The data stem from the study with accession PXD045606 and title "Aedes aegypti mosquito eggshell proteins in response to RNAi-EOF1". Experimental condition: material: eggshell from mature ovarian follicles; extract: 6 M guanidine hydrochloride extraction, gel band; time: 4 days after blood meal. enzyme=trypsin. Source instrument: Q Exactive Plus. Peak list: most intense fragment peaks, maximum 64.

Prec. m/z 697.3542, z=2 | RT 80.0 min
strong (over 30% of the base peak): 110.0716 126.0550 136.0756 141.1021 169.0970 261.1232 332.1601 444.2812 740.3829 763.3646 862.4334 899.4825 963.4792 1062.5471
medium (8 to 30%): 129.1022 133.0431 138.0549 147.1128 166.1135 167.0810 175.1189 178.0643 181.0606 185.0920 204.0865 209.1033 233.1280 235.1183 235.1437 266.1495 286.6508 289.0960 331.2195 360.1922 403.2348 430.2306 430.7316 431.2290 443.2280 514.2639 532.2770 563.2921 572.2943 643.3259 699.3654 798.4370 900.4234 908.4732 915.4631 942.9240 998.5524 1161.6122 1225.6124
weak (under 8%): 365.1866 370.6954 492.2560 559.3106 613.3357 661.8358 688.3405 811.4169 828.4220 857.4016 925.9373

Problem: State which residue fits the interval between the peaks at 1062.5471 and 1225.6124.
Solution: The observed gap, 163.0653, agrees with the residue mass of tyrosine (Y), 163.0633.

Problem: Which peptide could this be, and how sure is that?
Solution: APYVTVGM[+15.9949]DPSLK
Reliability: 0.99
Alternatives: none in contention

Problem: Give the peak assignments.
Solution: 147.1128: y1, 444.2812: y4, 559.3106: y5, 763.3646: y7, 862.4334: y8, 963.4792: y9, 1062.5471: y10, 1225.6124: y11, 661.8358: y12^2+, 169.0970: b2, 332.1601: b3, 431.2290: b4, 532.2770: b5, 129.1022: y1-H2O, 699.3654: y7-CH4SO, 798.4370: y8-CH4SO, 899.4825: y9-CH4SO, 998.5524: y10-CH4SO, 1161.6122: y11-CH4SO, 514.2639: b5-H2O, 613.3357: b6-H2O, 141.1021: a2, 403.2348: a4, 167.0810: int PS-H2O, 185.0920: int PS, 233.1280: int PY-CO, 261.1232: int PY, 360.1922: int PYV, 136.0756: immonium Y

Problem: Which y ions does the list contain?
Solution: y1, y4, y5, y7, y8, y9, y10, y11 and y12.